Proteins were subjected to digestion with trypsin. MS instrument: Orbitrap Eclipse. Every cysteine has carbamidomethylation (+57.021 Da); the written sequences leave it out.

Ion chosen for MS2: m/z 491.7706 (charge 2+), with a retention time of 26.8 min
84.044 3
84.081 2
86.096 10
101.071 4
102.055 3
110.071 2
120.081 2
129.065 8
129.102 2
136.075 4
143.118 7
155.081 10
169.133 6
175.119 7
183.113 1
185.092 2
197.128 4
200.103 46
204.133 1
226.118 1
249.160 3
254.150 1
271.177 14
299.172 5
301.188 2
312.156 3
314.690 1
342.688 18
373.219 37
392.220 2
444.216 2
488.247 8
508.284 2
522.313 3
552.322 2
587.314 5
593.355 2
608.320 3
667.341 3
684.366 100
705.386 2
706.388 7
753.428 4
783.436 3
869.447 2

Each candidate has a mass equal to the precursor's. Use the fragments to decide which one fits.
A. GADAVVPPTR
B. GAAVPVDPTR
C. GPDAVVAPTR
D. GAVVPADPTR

GAAVPVDPTR (B). Compare the matched b and y ions: 3 for A, 11 for B, 3 for C and 4 for D.

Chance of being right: 99%
Ions assigned: y6 (684.366); b3 (200.103); y3 (373.219); y6++ (342.688); a4 (271.177); b2 (129.065); y4 (488.247); y1 (175.119); internal-VP-CO (169.133); b4 (299.172); y5 (587.314); internal-VP (197.128); a2 (101.071); y6-NH3 (667.341); y7 (783.436); internal-PVD (312.156); y7++ (392.220)